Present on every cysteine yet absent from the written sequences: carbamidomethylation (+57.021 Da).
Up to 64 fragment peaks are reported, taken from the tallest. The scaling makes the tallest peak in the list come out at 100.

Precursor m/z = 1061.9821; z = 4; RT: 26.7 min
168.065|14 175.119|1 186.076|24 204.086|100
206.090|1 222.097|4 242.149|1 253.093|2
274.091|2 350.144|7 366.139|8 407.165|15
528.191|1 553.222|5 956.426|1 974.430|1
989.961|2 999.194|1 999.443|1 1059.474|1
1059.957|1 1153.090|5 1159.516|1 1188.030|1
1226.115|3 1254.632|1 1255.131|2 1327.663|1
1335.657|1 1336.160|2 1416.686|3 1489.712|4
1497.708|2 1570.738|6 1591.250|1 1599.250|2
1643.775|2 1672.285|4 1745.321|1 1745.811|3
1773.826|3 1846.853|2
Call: no reliable match
Observed mass: 4243.899 Da

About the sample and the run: The proteins were cleaved with trypsin. Precursors were fragmented using HCD.